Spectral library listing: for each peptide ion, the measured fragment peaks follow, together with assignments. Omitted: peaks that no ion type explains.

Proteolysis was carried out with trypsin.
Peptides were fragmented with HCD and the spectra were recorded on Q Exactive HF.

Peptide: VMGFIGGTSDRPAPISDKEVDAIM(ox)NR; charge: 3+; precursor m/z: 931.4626
1123.046 100.0 [y21^2+]
1091.046 56.0 [y21-CH4SO^2+]
1179.588 47.6 [y22^2+]
203.121 42.8 [a2]
288.137 39.7 [b3]
1281.633 39.1 [y24^2+]
407.210 37.3 [a4]
1249.634 31.4 [y24-CH4SO^2+]
1147.589 29.8 [y22-CH4SO^2+]
231.116 26.8 [b2]
620.317 24.9 [y5]
435.205 21.5 [b4]
1094.534 19.2 [y20^2+]
963.455 18.4 [y8]
914.471 17.0 [y16^2+]
834.412 16.0 [y7]
336.137 16.0 [internal MGF]
735.344 12.7 [y6]
556.319 12.3 [y5-CH4SO]
854.757 11.4 [y24^3+]
1062.536 10.6 [y20-CH4SO^2+]
898.438 9.6 [y25^3+]
1114.040 9.5 [b22-NH3^2+]
899.455 9.4 [y8-CH4SO]
882.472 9.1 [y16-CH4SO^2+]
449.220 7.9 [internal MGFI]
520.294 7.6 [a5]
1027.552 7.6 [y9-CH4SO]
910.127 7.6 [prec-CH4SO^3+]
979.984 7.4 [b19^2+]
1273.126 7.4 [y24-NH3^2+]
1289.629 7.0 [b13]
770.414 6.8 [y7-CH4SO]
1015.501 6.3 [y18^2+]
1253.122 6.2 [y23^2+]
1066.024 5.9 [y19^2+]
1293.610 5.8 [y11]
546.279 5.8 [y9^2+]
318.180 5.7 [internal GFI]
752.376 5.2 [y13^2+]
671.346 5.2 [y6-CH4SO]
1347.153 5.0 [y25^2+]
1701.825 5.0 [b17]
1221.122 4.6 [y23-CH4SO^2+]
1170.583 4.4 [b23-NH3^2+]
548.289 4.3 [b5]
1499.764 4.3 [b15]
1087.031 4.1 [b21^2+]
205.097 3.7 [internal GF]
1315.155 3.7 [y25-CH4SO^2+]
1229.609 3.6 [y11-CH4SO]
983.502 3.5 [y18-CH4SO^2+]
971.981 3.4 [y17^2+]
549.284 3.4 [y4]
925.458 3.4 [prec-H2O^3+]
1034.024 3.3 [y19-CH4SO^2+]
1942.950 3.2 [y17]
647.308 3.2 [y11^2+]
1121.537 2.9 [b11]
1206.575 2.7 [y10]
1671.835 2.5 [y15]
1261.641 2.4 [a13]
970.981 2.3 [b19-H2O^2+]
965.447 2.2 [b10]
905.463 2.1 [y16-H2O^2+]
1029.519 2.1 [b20^2+]
1085.530 2.1 [y20-H2O^2+]
1607.835 2.1 [y15-CH4SO]
1122.554 1.9 [b22^2+]
Estimated confidence: 99%